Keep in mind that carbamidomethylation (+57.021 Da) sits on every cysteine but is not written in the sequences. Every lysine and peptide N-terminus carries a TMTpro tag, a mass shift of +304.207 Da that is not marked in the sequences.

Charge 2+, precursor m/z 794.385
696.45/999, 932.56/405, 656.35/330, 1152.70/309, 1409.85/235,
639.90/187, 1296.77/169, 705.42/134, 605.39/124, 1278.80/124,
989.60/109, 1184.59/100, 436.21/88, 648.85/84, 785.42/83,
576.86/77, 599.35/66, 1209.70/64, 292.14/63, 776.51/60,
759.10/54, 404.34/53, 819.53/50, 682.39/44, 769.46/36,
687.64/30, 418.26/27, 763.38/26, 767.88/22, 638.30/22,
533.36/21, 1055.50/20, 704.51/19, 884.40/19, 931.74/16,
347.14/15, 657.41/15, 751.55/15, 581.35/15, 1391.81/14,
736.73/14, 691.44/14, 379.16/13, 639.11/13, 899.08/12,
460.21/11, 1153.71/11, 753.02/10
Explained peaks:
292.14  y2
404.34  b1
418.26  y4-H2O
436.21  y4
533.36  b2
599.35  y5
638.30  y6-H2O
656.35  y6
657.41  y6 M+1
687.64  b4-NH3
704.51  b4
769.46  y7
785.42  prec-H2O^2+
819.53  b5
932.56  b6
989.60  b7
1055.50  y10
1152.70  b8
1153.71  b8 M+1
1184.59  y11
1209.70  b9
1278.80  b10-H2O
1296.77  b10
1391.81  b11-H2O
1409.85  b11
Proposed peptide: VEGNDIGYGSIC (confident, 99%)
PTMs: only the fixed ones; Elemental formula: C61[13C]7H107N15[15N]2O24S; Share of listed intensity explained: 55%; Cleavages seen: 10 of 11; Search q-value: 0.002; Neutral mass: 1586.755 Da; Specificity: one end was not made by the enzyme; Order taken from the database: G3-N4

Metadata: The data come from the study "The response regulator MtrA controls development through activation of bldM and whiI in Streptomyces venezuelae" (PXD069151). The sample was prepared from Streptomyces venezuelae. Experimental condition: strain: NRRL B-65442; material: mycelium from agar colonies; time: 5 days; mixed channels: wild type and mtrA deletion, each on MYM agar and R2YE agar; genome: NZ_CP018074.1. Peptides were produced with trypsin as the protease. Data were collected with CID fragmentation on Orbitrap Eclipse. Expect fragment mass errors of up to 0.5 m/z.